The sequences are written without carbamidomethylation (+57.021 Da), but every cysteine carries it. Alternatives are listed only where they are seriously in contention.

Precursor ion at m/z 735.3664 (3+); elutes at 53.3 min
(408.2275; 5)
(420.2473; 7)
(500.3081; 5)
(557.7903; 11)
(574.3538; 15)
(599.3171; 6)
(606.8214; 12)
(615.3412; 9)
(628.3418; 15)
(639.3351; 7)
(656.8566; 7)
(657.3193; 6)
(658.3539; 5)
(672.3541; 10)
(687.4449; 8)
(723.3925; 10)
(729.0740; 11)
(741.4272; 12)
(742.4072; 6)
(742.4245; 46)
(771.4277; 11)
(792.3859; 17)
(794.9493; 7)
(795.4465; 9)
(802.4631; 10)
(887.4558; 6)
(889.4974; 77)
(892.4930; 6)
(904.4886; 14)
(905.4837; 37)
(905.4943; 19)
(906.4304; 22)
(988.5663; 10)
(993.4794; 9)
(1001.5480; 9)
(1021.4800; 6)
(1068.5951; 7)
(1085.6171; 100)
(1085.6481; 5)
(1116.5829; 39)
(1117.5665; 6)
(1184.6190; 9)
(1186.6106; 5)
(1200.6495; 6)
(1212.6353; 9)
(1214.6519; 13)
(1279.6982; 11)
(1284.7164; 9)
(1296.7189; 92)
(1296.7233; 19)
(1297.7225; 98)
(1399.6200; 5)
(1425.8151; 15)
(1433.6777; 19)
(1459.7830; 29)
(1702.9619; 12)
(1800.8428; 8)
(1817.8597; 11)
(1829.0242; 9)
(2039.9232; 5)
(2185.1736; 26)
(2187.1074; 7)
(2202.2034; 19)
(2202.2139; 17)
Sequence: LSSVLDGVLDNANNGWESVSK
Reliability: 90%
Modified residues: none | Elemental formula: C94H150N26O35 | Precursor error: +0.8 ppm | Matched intensity: 13% | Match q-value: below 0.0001 | Observed mass: 2203.077 Da
Matched peaks:
(408.2275; 5) ?
(420.2473; 7) y4
(500.3081; 5) b5
(557.7903; 11) ?
(574.3538; 15) ?
(599.3171; 6) ?
(606.8214; 12) ?
(615.3412; 9) b6
(628.3418; 15) ?
(639.3351; 7) ?
(656.8566; 7) ?
(657.3193; 6) ?
(658.3539; 5) ?
(672.3541; 10) b7
(687.4449; 8) ?
(723.3925; 10) ?
(729.0740; 11) ?
(741.4272; 12) ?
(742.4072; 6) ?
(742.4245; 46) ?
(771.4277; 11) b8
(792.3859; 17) y7
(794.9493; 7) ?
(795.4465; 9) ?
(802.4631; 10) ?
(887.4558; 6) ?
(889.4974; 77) ?
(892.4930; 6) ?
(904.4886; 14) ?
(905.4837; 37) ?
(905.4943; 19) ?
(906.4304; 22) y8
(988.5663; 10) ?
(993.4794; 9) y19-18^2+
(1001.5480; 9) ?
(1021.4800; 6) ?
(1068.5951; 7) ?
(1085.6171; 100) ?
(1085.6481; 5) ?
(1116.5829; 39) ?
(1117.5665; 6) ?
(1184.6190; 9) b12
(1186.6106; 5) ?
(1200.6495; 6) ?
(1212.6353; 9) ?
(1214.6519; 13) ?
(1279.6982; 11) ?
(1284.7164; 9) ?
(1296.7189; 92) ?
(1296.7233; 19) ?
(1297.7225; 98) ?
(1399.6200; 5) ?
(1425.8151; 15) ?
(1433.6777; 19) y13
(1459.7830; 29) ?
(1702.9619; 12) ?
(1800.8428; 8) y17-17
(1817.8597; 11) y17
(1829.0242; 9) ?
(2039.9232; 5) ?
(2185.1736; 26) ?
(2187.1074; 7) ?
(2202.2034; 19) ?
(2202.2139; 17) ?

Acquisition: The sample comes from Chryseobacterium nematophagum. Experimental condition: material: culture supernatant (secreted proteins); genotype: wild type; time: overnight culture; extract: TCA precipitation. Digestion: trypsin. Acquired on timsTOF HT.